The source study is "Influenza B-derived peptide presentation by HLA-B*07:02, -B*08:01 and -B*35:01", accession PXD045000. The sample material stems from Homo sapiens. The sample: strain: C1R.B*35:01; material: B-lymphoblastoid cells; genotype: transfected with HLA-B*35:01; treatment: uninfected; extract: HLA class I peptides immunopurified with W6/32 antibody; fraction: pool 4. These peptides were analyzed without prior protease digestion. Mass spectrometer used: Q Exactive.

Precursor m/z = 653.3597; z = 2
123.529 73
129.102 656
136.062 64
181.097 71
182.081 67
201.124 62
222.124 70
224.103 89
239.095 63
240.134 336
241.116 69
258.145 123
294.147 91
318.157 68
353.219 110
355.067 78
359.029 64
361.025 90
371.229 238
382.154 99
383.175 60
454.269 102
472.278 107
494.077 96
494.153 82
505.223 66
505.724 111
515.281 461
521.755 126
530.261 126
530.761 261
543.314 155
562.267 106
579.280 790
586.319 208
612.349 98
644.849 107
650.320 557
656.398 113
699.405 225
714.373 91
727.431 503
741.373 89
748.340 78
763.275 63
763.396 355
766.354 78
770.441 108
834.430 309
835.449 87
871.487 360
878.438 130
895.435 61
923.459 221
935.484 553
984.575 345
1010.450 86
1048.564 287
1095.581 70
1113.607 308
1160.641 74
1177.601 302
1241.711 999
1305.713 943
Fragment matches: 129.102 [y_1-18]; 240.134 [b_2-18]; 241.116 [b_2-17]; 258.145 [b_2]; 294.147 [y_2]; 353.219 [b_3-18]; 371.229 [b_3]; 454.269 [b_4-18]; 472.278 [b_4]; 515.281 [y_5-64]; 543.314 [b_5]; 579.280 [y_5]; 586.319 [y_6-64]; 644.849 [precursor-17^2]; 650.320 [y_6]; 656.398 [b_6]; 699.405 [y_7-64]; 727.431 [b_7]; 763.396 [y_7]; 770.441 [y_8-64]; 834.430 [y_8]; 871.487 [y_9-64]; 935.484 [y_9]; 984.575 [y_10-64]; 1048.564 [y_10]; 1113.607 [y_11-64]; 1177.601 [y_11]; 1305.713 [precursor]
Candidates:
#1 KEITALAPSTM[Oxidation]K | 99%
PTMs: oxidation on M11; Chemical formula: C56H100N14O19S; Intensity explained: 68%; Neutral mass: 1304.705 Da; Residues whose order the peaks leave open: P8-T10, M11-K12